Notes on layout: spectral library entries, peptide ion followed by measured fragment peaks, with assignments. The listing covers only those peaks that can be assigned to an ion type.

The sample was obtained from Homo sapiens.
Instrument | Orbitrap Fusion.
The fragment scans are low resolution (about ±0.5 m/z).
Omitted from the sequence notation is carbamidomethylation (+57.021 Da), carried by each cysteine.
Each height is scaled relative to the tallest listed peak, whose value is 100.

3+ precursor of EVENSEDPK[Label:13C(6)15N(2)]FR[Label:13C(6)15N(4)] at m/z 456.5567
185.15:20 <y1>, 201.09:28 <a2>, 211.08:10 <b2-H2O>, 283.23:74 <y4++>,
332.17:31 <y2>, 448.60:13 <y7++>, 468.28:26 <y3>, 505.88:5 <y8++>,
547.29:10 <y4-H2O>, 565.35:100 <y4>, 566.35:20 <y4 isotope>, 662.36:5 <y5-H2O>,
680.40:14 <y5>, 809.36:6 <y6>, 896.38:9 <y7>, 897.45:4 <y7 isotope>
Estimated probability: 99%

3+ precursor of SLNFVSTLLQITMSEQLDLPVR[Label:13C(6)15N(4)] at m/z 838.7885
173.15:42 <a2>, 185.16:27 <y1>, 201.13:22 <b2>, 284.17:17 <y2>,
315.20:36 <b3>, 363.27:17 <y3-H2O>, 381.27:100 <y3>, 382.27:11 <y3 isotope>,
434.28:12 <a4>, 462.24:27 <b4>, 494.38:88 <y4>, 495.37:19 <y4 isotope>,
543.34:17 <b5-H2O>, 561.28:15 <b5>, 609.41:52 <y5>, 610.41:13 <y5 isotope>,
722.47:32 <y6>, 723.50:12 <y6 isotope>, 844.46:13 <b8-H2O>, 850.49:40 <y7>,
851.46:17 <y7 isotope>, 862.43:10 <b8>, 975.50:9 <b9>, 979.53:31 <y8>,
980.48:19 <y8 isotope>, 1066.52:73 <y9>, 1067.51:43 <y9 isotope>, 1197.57:45 <y10>,
1198.58:28 <y10 isotope>, 1281.64:8 <y11-NH3>, 1298.60:68 <y11>, 1299.58:49 <y11 isotope>,
1411.70:26 <y12>, 1412.66:22 <y12 isotope>, 1539.69:12 <y13>, 1540.72:10 <y13 isotope>
Estimated probability: 99%